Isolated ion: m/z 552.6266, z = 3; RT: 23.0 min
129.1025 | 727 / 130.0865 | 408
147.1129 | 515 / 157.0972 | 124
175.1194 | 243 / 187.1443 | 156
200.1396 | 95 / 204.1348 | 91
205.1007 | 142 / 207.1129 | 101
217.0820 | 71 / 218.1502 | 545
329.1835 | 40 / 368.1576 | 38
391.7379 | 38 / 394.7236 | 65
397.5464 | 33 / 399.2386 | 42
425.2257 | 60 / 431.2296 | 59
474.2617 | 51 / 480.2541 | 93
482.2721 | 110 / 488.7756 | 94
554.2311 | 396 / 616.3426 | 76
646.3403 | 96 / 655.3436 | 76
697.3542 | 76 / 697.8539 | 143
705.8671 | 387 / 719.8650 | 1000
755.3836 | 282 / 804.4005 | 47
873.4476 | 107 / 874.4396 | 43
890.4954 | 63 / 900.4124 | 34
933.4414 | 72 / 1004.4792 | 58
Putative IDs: {"RLEINRGHMTTEAK": "90%"}
PTMs: none | Elemental formula: C68H118N24O22S | Precursor error: +0.4 ppm | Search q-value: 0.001 | Residues the ladder does not order: R1-E3, I4-R6, G7-H8, M9-T11
Labelled peaks:
* 129.10 = y1-H2O
* 130.09 = y1-NH3
* 147.11 = y1
* 200.14 = y2-H2O
* 218.15 = y2
* 329.18 = y3-H2O
* 391.74 = b6 2+
* 399.24 = b3
* 488.78 = b8 2+
* 646.34 = b11-H2O 2+
* 655.34 = b11 2+
* 719.87 = b12 2+
* 755.38 = b13 2+

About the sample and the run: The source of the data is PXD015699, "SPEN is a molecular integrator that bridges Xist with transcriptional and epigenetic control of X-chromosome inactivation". Biological source: Mus musculus. Experimental condition: material: nuclear extract; extract: GFP-trap immunoprecipitate. Digestion: trypsin. Acquisition details: instrument Q Exactive HF-X, fragmentation HCD.